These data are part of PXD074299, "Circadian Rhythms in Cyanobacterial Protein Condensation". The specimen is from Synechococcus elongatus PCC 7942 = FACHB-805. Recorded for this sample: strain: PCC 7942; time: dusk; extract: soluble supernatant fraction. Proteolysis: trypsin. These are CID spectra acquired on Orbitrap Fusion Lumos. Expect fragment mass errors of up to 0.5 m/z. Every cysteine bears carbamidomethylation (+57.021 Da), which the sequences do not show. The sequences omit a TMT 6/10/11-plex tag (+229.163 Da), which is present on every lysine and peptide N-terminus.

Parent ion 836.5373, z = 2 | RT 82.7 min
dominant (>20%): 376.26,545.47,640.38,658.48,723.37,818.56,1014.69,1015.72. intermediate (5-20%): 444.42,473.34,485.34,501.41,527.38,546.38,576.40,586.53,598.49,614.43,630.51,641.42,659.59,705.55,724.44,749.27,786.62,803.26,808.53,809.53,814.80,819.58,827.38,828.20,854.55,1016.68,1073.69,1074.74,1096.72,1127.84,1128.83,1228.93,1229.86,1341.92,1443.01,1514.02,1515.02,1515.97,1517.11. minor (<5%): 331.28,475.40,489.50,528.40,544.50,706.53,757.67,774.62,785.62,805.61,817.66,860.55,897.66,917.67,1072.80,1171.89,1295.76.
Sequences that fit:
1. TLTIPVIETVK (prob. 99%)
PTMs: only the fixed ones
Molecular formula: C72[13C]8H140N14[15N]2O21
Matched intensity: 64%
Cleavages seen: 10 of 10
Source protein: Band 7 protein (SEA0026, Q54705)
Species: Synechococcus elongatus
Measured neutral mass: 1671.060 Da
Fragment assignments:
| m/z | ion |
|---|---|
| 331.28 | b1 |
| 376.26 | y1 |
| 444.42 | b2 |
| 475.40 | y2 |
| 527.38 | b3-H2O |
| 545.47 | b3 |
| 546.38 | b3 M+1 |
| 576.40 | y3 |
| 630.51 | a4 |
| 640.38 | b4-H2O |
| 658.48 | b4 |
| 659.59 | b4 M+1 |
| 705.55 | y4 |
| 706.53 | y4 M+1 |
| 818.56 | y5 |
| 819.58 | y5 M+1 |
| 827.38 | precursor-H2O++ |
| 854.55 | b6 |
| 917.67 | y6 |
| 1014.69 | y7 |
| 1015.72 | y7 M+1 |
| 1096.72 | b8 |
| 1127.84 | y8 |
| 1128.83 | y8 M+1 |
| 1228.93 | y9 |
| 1229.86 | y9 M+1 |
| 1341.92 | y10 |